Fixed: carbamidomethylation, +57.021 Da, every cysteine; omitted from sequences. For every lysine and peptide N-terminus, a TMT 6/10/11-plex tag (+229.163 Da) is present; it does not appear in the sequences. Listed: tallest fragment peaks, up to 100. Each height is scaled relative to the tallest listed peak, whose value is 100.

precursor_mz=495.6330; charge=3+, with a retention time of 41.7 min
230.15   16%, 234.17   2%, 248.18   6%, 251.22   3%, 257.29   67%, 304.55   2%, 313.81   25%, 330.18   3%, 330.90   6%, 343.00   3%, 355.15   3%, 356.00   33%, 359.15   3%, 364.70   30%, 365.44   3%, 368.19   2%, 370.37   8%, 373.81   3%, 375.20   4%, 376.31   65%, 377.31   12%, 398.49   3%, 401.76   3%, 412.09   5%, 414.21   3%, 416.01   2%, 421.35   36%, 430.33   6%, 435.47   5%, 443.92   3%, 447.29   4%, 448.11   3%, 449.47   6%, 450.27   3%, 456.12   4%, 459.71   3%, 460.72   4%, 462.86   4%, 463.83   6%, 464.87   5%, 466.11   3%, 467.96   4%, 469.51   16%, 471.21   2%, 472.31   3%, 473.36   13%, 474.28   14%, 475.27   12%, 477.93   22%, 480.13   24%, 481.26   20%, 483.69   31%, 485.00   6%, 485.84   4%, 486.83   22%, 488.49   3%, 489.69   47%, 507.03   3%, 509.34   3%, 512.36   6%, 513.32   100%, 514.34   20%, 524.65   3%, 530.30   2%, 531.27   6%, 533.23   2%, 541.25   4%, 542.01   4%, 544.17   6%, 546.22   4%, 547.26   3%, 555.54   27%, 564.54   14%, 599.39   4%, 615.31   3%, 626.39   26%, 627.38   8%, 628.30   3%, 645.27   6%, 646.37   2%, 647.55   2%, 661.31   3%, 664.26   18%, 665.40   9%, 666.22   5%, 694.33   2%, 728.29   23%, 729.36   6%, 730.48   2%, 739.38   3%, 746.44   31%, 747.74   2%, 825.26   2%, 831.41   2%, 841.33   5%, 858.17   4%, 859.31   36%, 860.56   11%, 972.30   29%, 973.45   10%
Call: ENATTLLHK 0.99
Molecular formula: C60[13C]8H115N15[15N]2O19
Precursor mass error: +0.5 ppm
Matched intensity: 52%
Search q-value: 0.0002
Taxon: Homo sapiens
Neutral mass: 1483.877 Da
Residues whose order the peaks leave open: E1-N2
Peak assignments: y2 513.32; y2(2+) 257.29; y1 376.31; prec-18(3+) 489.69; b6 859.31; b5 746.44; b5-18(2+) 364.70; y3 626.39; y3(2+) 313.81; b5-18 728.29; b7-18(2+) 477.93; b7(2+) 486.83; y2 M+1 514.34; b2 473.36; y1 M+1 377.31; y4(2+) 370.37; y3 M+1 627.38; b4 645.27; b5-18 M+1 729.36; b3 544.17; b4 M+1 646.37

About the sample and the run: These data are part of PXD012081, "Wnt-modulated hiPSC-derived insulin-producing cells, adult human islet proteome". The specimen is from Homo sapiens. The protease used was trypsin. The instrument in this experiment was Orbitrap Fusion; ions were fragmented by CID. Fragment m/z values are accurate only to about 0.5.